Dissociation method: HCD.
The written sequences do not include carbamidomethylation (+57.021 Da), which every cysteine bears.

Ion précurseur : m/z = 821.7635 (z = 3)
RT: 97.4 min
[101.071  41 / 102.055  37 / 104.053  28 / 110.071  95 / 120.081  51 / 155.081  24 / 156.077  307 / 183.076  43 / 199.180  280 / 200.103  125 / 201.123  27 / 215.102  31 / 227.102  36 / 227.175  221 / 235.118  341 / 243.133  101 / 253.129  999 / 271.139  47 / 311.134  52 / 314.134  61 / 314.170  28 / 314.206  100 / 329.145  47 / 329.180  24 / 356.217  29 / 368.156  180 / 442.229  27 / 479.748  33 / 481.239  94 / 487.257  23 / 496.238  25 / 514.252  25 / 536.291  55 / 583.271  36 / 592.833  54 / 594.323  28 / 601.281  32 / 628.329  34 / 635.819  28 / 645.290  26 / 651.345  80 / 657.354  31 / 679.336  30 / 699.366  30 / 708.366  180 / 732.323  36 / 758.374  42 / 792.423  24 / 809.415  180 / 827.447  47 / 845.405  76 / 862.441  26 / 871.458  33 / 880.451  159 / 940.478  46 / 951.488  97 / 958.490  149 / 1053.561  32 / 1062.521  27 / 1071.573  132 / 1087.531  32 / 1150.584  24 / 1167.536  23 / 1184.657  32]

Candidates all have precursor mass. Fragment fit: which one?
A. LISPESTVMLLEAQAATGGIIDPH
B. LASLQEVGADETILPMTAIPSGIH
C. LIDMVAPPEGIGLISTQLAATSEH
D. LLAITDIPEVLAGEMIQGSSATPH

Option A: LISPESTVMLLEAQAATGGIIDPH. Tally of matched b and y ions: 17 for A, 1 for B, 3 for C and 3 for D.

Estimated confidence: very high, 99%
Labelled peaks: y(1) at 156.077, y(2) at 253.129, y(3) at 368.156, y(4) at 481.239, y(5) at 594.323, y(6) at 651.345, y(7) at 708.366, y(8) at 809.415, y(9) at 880.451, y(10) at 951.488, y(12) at 1150.584, b(2) at 227.175, b(3) at 314.206, b(8) at 827.447, b(9) at 958.490, b(10) at 1071.573, b(11) at 1184.657, y(2)-H2O at 235.118, y(9)-H2O at 862.441, y(11)-NH3 at 1062.521, b(9)-H2O at 940.478, b(10)-H2O at 1053.561, a(2) at 199.180, int AQ at 200.103, int IS at 201.123, int PE at 227.102, int LE at 243.133, int AQA at 271.139, int EAQ-H2O at 311.134, int SPE at 314.134, int LEA at 314.170, int EAQ at 329.145, int TGGI at 329.180, int LLE at 356.217, int LEAQ at 442.229, int MLLE at 487.257, int PESTV at 514.252, int PESTVM at 645.290, immonium Q at 101.071, immonium E at 102.055, immonium M at 104.053, immonium H at 110.071